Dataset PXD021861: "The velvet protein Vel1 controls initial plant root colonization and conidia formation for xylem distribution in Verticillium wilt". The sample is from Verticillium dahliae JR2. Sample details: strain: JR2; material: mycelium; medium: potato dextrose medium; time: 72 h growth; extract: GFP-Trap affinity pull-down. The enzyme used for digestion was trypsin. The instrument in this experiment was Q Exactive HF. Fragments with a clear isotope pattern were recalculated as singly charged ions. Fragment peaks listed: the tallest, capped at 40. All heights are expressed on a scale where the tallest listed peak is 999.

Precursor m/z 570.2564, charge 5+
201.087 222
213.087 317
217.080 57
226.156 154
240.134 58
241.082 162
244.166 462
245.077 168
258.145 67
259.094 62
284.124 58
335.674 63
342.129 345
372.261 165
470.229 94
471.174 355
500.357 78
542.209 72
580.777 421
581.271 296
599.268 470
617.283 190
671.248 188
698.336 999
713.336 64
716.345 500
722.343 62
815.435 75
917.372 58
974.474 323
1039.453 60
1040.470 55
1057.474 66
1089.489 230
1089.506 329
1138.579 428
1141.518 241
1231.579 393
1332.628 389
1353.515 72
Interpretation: ETEKEVPDEEAEETAADEDDDKKPK
Assignment confidence: 90%
Close rivals: n/a
Chemical formula: C116H183N29O54
Theoretical neutral mass: 2846.2465 Da
Precursor mass error: -0.3 ppm
Share of listed intensity explained: 81%
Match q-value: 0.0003
Precursor neutral mass: 2846.246 Da
Order not shown by the fragments: E1-E5, P7-E9, E10-E13, E18-D21, P24-K25
Annotated peaks: 201.087 -> internal EA; 213.087 -> b2-H2O; 217.080 -> internal DE-CO; 226.156 -> y2-H2O; 240.134 -> internal EK-H2O; 241.082 -> internal EE-H2O; 244.166 -> y2; 245.077 -> internal DE; 258.145 -> internal EK; 259.094 -> internal EE; 342.129 -> b3-H2O; 372.261 -> y3; 470.229 -> b4-H2O; 471.174 -> internal PDEE; 500.357 -> y4; 542.209 -> internal PDEEA; 580.777 -> y10^2; 599.268 -> b5-H2O; 617.283 -> b5; 671.248 -> internal PDEEAE; 698.336 -> b6-H2O; 716.345 -> b6; 974.474 -> y8; 1039.453 -> b9-H2O; 1057.474 -> b9; 1089.506 -> y9; 1231.579 -> y11; 1332.628 -> y12